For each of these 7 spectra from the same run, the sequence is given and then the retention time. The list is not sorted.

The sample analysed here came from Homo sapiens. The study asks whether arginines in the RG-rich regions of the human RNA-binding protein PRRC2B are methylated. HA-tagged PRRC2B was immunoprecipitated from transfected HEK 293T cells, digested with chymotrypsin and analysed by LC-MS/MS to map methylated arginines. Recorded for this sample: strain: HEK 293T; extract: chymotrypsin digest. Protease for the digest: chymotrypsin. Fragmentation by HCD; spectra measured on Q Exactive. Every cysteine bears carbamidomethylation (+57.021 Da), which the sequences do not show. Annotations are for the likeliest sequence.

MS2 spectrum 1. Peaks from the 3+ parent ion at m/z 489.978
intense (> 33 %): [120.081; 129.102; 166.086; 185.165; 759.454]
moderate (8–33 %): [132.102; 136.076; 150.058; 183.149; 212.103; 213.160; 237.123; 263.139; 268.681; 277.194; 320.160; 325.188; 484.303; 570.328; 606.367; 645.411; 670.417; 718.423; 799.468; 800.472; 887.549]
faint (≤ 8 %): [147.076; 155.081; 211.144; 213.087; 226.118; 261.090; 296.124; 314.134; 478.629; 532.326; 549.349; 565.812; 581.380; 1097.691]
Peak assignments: b2++ (129.102) | y1+ (132.102) | y2+ (263.139) | int(NPL) (325.188) | precursor-NH3+++ (484.303) | y4+ (532.326) | y9++ (549.349) | b5+ (581.380) | y10++ (606.367) | y5+ (645.411) | y11++ (670.417) | y6+ (759.454) | y7+ (887.549) | y9+ (1097.691)
Interpretation: KKNPLKNLRIML
Posterior probability: 99%
Other contenders: none found
tR = 38.6 min

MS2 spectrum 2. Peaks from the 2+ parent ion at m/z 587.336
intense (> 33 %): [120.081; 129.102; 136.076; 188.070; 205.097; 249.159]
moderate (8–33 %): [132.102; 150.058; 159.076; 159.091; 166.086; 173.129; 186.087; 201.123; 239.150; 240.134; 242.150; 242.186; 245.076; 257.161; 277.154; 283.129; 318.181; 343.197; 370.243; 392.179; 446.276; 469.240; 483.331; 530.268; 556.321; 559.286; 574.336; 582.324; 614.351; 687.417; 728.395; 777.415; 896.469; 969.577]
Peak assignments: immonium W (159.091) | b3+ (186.087) | y1+ (205.097) | y2+ (318.181) | int(IQK) (370.243) | y3+ (446.276) | b6-H2O+ (469.240) | int(LIQK) (483.331) | y4-H2O+ (556.321) | y4+ (574.336) | b7-H2O+ (582.324) | y5+ (687.417) | b8+ (728.395) | b10+ (969.577)
Interpretation: AGGTSLIQKIW
Posterior probability: 99%
Other contenders: none found
tR = 51.4 min

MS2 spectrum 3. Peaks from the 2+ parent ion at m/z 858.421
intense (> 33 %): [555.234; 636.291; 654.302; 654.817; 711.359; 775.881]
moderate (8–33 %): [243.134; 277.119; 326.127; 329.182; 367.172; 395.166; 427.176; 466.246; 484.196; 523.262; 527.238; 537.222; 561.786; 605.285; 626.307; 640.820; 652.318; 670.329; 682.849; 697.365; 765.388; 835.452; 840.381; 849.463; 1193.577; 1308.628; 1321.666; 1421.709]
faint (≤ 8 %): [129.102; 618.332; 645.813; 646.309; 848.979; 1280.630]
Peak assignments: y2-H2O+ (277.119) | a4+ (367.172) | b4+ (395.166) | b5+ (523.262) | b11++ (605.285) | b12-H2O++ (645.813) | b12-NH3++ (646.309) | b12++ (654.817) | b13++ (711.359) | y13++ (765.388) | b14++ (775.881) | y10+ (1193.577) | a12+ (1280.630) | b12+ (1308.628) | y11+ (1321.666) | b13+ (1421.709)
Interpretation: ADAHKERTNEGVIEF
Posterior probability: 99%
Other contenders: none found
tR = 33.4 min

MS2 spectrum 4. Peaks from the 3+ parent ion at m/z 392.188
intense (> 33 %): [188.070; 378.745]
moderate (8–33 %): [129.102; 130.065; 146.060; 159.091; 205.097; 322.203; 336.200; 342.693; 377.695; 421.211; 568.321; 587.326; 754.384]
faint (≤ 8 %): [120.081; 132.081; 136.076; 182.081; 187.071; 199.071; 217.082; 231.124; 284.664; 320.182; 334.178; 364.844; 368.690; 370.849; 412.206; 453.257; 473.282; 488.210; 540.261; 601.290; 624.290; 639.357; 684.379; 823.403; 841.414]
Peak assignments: immonium W (159.091) | y1+ (205.097) | b5++ (284.664) | b6++ (320.182) | b7-H2O++ (368.690) | b7++ (377.695) | b8-H2O++ (412.206) | b8++ (421.211) | b5+ (568.321) | b6+ (639.357) | b7+ (754.384) | b8-H2O+ (823.403) | b8+ (841.414)
Interpretation: RKGPEADSEW
Posterior probability: 99%
Other contenders: none found
tR = 25.1 min

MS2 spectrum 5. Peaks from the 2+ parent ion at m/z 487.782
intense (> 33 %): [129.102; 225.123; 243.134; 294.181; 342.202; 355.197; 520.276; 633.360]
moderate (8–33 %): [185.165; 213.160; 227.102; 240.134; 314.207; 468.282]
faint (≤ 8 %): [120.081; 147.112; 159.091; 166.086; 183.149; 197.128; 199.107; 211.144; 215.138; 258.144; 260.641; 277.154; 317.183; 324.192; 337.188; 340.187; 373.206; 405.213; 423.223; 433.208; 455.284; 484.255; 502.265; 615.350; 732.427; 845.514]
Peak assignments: immonium F (120.081) | y1+ (166.086) | int(IP-CO) (183.149) | int(LV-CO) (185.165) | int(PE-CO) (199.107) | int(IP) (211.144) | int(LV) (213.160) | a2+ (215.138) | b2-H2O+ (225.123) | int(PE) (227.102) | int(EK-H2O) (240.134) | b2+ (243.134) | int(EK) (258.144) | y4++ (260.641) | y2-NH3+ (277.154) | y2+ (294.181) | a3+ (314.207) | y5++ (317.183) | b3-H2O+ (324.192) | int(PEK-H2O) (337.188) | int(IPE) (340.187) | b3+ (342.202) | int(PEK) (355.197) | y3-H2O+ (405.213) | y3+ (423.223) | b4+ (455.284) | int(IPEK) (468.282) | y4-H2O+ (502.265) | y4+ (520.276) | y5-H2O+ (615.350) | y5+ (633.360) | y6+ (732.427) | y7+ (845.514)
Interpretation: (ac)-SLVIPEKF
Posterior probability: 99%
Other contenders: none found
tR = 55.1 min

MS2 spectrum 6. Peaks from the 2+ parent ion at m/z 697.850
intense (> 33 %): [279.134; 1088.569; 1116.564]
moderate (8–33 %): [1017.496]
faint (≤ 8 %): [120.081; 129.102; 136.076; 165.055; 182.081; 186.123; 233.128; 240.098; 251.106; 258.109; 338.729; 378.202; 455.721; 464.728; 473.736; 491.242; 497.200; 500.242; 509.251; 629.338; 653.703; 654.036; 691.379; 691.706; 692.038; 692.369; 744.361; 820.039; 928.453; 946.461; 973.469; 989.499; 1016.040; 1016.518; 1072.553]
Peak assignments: immonium Y (136.076) | y1+ (182.081) | y2+ (279.134) | y3+ (378.202) | b9-H2O++ (464.728) | b9++ (473.736) | b10-H2O++ (500.242) | b10++ (509.251) | b6+ (629.338) | b7+ (744.361) | b9-H2O+ (928.453) | b9+ (946.461) | a10+ (989.499) | b10+ (1017.496) | a11+ (1088.569) | b11+ (1116.564)
Interpretation: ASTVNRDTTAVPY
Posterior probability: 99%
Other contenders: none found
tR = 30.6 min

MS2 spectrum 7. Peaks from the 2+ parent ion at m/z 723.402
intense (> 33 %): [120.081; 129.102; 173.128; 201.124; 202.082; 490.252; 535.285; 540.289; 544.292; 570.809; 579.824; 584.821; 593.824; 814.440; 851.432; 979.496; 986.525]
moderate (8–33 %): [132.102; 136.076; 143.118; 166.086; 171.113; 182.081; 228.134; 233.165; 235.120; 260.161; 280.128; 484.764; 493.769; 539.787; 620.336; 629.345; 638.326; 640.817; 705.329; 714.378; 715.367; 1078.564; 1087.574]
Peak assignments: y1+ (132.102) | y2-H2O+ (171.113) | a2+ (173.128) | b2+ (201.124) | int(VAG) (228.134) | y3+ (260.161) | b9-H2O++ (484.764) | b9++ (493.769) | b10-H2O++ (535.285) | b10++ (544.292) | b11-H2O++ (584.821) | b11++ (593.824) | b12-H2O++ (620.336) | b12++ (629.345) | b6+ (715.367) | b7+ (814.440) | b9+ (986.525) | b10+ (1087.574)
Interpretation: VTDRDKVTATVAGL
Posterior probability: 99%
Other contenders: none found
tR = 35.3 min